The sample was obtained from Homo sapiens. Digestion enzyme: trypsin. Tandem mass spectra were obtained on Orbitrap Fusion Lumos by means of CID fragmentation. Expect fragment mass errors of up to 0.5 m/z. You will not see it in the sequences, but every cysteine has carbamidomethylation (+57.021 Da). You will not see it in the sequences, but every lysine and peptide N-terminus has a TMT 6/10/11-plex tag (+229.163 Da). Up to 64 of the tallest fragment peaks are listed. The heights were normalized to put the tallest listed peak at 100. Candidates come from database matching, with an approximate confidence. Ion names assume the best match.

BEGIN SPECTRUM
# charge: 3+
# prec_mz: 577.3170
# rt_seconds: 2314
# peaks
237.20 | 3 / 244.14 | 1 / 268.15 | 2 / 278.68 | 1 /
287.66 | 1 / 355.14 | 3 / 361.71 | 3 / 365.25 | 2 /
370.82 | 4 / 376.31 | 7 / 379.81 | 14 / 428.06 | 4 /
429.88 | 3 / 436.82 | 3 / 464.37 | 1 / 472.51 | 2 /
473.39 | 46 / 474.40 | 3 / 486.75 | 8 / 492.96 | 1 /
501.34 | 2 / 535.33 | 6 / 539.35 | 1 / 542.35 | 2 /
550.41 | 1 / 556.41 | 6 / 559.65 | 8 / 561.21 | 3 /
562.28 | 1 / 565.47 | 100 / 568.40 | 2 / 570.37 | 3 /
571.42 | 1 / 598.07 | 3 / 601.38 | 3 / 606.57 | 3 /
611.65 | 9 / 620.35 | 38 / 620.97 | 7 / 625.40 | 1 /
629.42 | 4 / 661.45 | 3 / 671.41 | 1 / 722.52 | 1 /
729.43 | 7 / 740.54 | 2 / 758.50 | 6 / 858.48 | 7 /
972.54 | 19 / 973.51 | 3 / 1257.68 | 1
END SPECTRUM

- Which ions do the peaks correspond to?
  m/z 376.31: y1 +K
m/z 473.39: y2 +P
m/z 237.20: y2(2+)
m/z 661.45: y4 +ST
m/z 758.50: y5 +P
m/z 379.81: y5(2+)
m/z 436.82: y6(2+) +N
m/z 565.47: y8(2+) +QE
m/z 601.38: b3 +EEL
m/z 729.43: b4 +Q
m/z 858.48: b5 +E
m/z 429.88: b5(2+)
m/z 972.54: b6 +N
m/z 486.75: b6(2+)
m/z 535.33: b7(2+) +P
m/z 1257.68: b9 +ST
m/z 629.42: b9(2+)
m/z 370.82: y5-H2O(2+)
m/z 620.35: b9-H2O(2+)
m/z 474.40: y2 M+1
m/z 973.51: b6 M+1

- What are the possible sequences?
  {"EELQENPSTPK": "99%"}

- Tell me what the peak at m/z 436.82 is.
  Ion y6(2+) is the peak at m/z 436.82: the last 6 residues (NPSTPK), charge 2+.